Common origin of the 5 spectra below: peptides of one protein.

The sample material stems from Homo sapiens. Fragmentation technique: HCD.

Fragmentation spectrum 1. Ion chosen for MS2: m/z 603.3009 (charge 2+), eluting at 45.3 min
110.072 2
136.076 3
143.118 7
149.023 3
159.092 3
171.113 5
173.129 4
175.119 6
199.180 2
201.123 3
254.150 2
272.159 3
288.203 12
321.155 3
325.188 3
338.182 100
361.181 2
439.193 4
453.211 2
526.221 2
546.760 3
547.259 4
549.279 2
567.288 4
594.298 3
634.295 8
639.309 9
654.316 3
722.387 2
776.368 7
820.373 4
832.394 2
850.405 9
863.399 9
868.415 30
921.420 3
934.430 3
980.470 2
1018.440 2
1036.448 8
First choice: LGTASHSVDYR (high, 99%)
Matched peaks: {"110.072": "imm H", "136.076": "imm Y", "143.118": "a2", "171.113": "b2", "175.119": "y1", "254.150": "b3-H2O", "272.159": "b3", "321.155": "y2-NH3", "325.188": "b4-H2O", "338.182": "y2", "439.193": "internal HSVD", "453.211": "y3", "546.760": "y10++", "549.279": "b6-H2O", "567.288": "b6", "594.298": "prec-H2O++", "639.309": "y5", "654.316": "b7", "776.368": "y6", "850.405": "b9-H2O", "863.399": "y7", "868.415": "b9", "934.430": "y8"}

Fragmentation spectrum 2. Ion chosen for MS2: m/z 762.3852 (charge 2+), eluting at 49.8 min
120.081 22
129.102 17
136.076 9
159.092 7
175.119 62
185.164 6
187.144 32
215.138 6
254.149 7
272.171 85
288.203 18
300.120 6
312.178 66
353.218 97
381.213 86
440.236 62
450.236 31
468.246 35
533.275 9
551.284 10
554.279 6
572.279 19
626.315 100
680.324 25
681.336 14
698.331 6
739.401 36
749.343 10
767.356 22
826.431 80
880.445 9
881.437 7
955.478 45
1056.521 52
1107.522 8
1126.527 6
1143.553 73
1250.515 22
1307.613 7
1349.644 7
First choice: (pyro)-QGLVSTESLWQHR (high, 99%)
Matched peaks: {"159.092": "imm W", "175.119": "y1", "254.149": "a3", "312.178": "y2", "353.218": "a4", "381.213": "b4", "440.236": "y3", "450.236": "b5-H2O", "468.246": "b5", "551.284": "b6-H2O", "572.279": "y9++", "626.315": "y4", "680.324": "b7-H2O", "698.331": "b7", "739.401": "y5", "767.356": "b8-H2O", "826.431": "y6", "880.445": "b9-H2O", "955.478": "y7", "1056.521": "y8", "1126.527": "y9-NH3", "1143.553": "y9", "1349.644": "b12"}

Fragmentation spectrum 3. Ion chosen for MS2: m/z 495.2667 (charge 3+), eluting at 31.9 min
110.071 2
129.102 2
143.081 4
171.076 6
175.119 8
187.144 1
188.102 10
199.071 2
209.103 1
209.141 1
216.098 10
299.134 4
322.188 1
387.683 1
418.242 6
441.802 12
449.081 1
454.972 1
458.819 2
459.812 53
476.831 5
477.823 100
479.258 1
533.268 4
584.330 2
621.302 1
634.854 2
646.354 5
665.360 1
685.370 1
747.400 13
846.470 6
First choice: NTTIAHVTLDKDR (high, 99%)
Matched peaks: {"110.071": "imm H", "175.119": "y1", "188.102": "a2", "199.071": "b2-NH3", "216.098": "b2", "299.134": "b3-H2O", "322.188": "internal IAH", "418.242": "y3", "533.268": "y4", "584.330": "y10++", "621.302": "b6-NH3", "634.854": "y11++", "646.354": "y5", "685.370": "y12++", "747.400": "y6", "846.470": "y7"}

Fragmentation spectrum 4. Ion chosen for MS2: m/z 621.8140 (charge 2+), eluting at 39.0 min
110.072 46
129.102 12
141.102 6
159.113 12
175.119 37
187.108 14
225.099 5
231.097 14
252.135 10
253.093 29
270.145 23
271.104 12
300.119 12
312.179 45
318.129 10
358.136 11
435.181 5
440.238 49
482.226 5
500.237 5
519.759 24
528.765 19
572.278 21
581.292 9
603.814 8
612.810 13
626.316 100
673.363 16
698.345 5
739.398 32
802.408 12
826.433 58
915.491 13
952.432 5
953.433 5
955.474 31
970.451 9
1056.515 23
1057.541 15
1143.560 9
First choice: VSTESLWQHR (high, 99%)
Matched peaks: {"110.072": "imm H", "159.113": "a2", "175.119": "y1", "187.108": "b2", "231.097": "internal TE", "270.145": "b3-H2O", "300.119": "internal STE-H2O", "312.179": "y2", "318.129": "internal STE", "440.238": "y3", "519.759": "y8-H2O++", "528.765": "y8++", "572.278": "y9++", "612.810": "prec-H2O++", "626.316": "y4", "739.398": "y5", "826.433": "y6", "955.474": "y7", "1056.515": "y8", "1143.560": "y9"}

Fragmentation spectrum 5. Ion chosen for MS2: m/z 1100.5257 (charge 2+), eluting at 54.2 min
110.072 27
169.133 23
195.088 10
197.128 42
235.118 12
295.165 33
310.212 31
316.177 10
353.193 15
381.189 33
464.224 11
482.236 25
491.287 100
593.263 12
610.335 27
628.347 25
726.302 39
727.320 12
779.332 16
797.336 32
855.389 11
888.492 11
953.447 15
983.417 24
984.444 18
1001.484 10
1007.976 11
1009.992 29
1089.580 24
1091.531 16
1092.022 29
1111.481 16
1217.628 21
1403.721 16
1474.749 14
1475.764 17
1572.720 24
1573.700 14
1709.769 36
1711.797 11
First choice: SVGHTEDAWQSNFLHPVIY (high, 99%)
Matched peaks: {"110.072": "imm H", "169.133": "internal PV-CO", "195.088": "internal GH", "197.128": "internal PV", "235.118": "internal HP", "295.165": "y2", "310.212": "internal PVI", "353.193": "a4", "381.189": "b4", "464.224": "b5-H2O", "482.236": "b5", "491.287": "y4", "593.263": "b6-H2O", "628.347": "y5", "726.302": "b7", "779.332": "b8-H2O", "797.336": "b8", "855.389": "b15++", "888.492": "y7", "953.447": "b17++", "983.417": "b9", "1001.484": "b18-NH3++", "1009.992": "b18++", "1089.580": "y9", "1091.531": "prec-H2O++", "1092.022": "prec-NH3++", "1111.481": "b10", "1217.628": "y10", "1403.721": "y11", "1474.749": "y12", "1475.764": "y12 iso1", "1572.720": "b14", "1709.769": "b15"}

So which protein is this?
FAD-dependent oxidoreductase domain-containing protein 2 (FOXRED2, Q8IWF2).

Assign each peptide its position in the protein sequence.
NTTIAHVTLDKDR (143-155), LGTASHSVDYR (382-392), SVGHTEDAWQSNFLHPVIY (516-534), QGLVSTESLWQHR (623-635), VSTESLWQHR (626-635).

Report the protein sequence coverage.
They account for 56 of the protein's 684 residues (8%).